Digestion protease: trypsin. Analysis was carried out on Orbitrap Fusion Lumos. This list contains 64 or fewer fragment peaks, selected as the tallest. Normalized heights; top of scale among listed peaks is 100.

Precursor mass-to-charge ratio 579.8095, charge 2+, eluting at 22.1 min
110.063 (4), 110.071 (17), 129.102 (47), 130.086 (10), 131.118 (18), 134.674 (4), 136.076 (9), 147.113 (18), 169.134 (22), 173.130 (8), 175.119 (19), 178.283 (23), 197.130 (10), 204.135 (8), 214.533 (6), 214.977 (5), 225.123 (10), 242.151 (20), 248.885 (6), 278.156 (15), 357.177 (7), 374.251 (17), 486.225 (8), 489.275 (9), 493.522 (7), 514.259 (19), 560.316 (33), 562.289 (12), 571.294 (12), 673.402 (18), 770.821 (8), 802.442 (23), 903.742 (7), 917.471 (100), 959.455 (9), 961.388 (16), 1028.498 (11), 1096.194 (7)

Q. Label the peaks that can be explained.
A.
mz,ion
175.12,y1
374.25,y3
489.28,y4
560.32,y5
673.40,y6
802.44,y7
917.47,y8
242.15,b2
357.18,b3
486.23,b4
1028.50,y9-NH3
514.26,y9-H2O²⁺
225.12,b2-NH3
571.29,precursor-NH3²⁺

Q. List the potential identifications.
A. LQN(deam)ELADAKR
Estimated confidence: 0.99

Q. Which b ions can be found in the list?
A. b2, b3 and b4.

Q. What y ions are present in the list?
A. y1, y3, y4, y5, y6, y7 and y8.